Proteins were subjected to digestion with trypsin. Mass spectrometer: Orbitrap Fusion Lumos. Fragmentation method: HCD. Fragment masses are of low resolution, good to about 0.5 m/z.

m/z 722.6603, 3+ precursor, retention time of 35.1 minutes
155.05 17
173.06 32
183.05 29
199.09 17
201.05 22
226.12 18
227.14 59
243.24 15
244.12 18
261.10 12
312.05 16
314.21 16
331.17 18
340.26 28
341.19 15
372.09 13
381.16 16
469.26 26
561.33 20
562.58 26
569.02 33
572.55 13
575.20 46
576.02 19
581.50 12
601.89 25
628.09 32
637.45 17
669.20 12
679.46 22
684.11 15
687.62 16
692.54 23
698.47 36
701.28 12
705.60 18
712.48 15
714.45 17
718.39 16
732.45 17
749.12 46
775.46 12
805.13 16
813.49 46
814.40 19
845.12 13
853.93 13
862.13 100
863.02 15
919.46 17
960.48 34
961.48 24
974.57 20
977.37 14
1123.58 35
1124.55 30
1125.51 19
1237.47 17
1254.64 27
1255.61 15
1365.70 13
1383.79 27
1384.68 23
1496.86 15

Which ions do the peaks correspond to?
173.06: a2; 183.05: b2-H2O; 201.05: b2; 243.24: y2-NH3; 314.21: y3-NH3; 331.17: y3; 561.33: y5; 562.58: y9^2; 575.20: y14^3; 628.09: y10^2; 692.54: y11^2; 698.47: y6; 749.12: y12^2; 813.49: y7; 814.40: y7+i; 845.12: b14-H2O^2; 853.93: b14^2; 862.13: y14^2; 960.48: y8; 961.48: y8+i; 974.57: y16-H2O^2; 1123.58: y9; 1124.55: y9+i; 1254.64: y10; 1255.61: y10+i; 1365.70: y11-H2O; 1383.79: y11; 1384.68: y11+i; 1496.86: y12

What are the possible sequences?
EAENPELEMYFDHTEAIK
Match confidence: 99%

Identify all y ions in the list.
y3, y5, y6, y7, y8, y9, y10, y11, y12 and y14.

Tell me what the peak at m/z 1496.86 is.
For m/z 1496.86, the assignment is y12: the last 12 residues (LEMYFDHTEAIK), charge 1+.

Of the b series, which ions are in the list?
b2 and b14.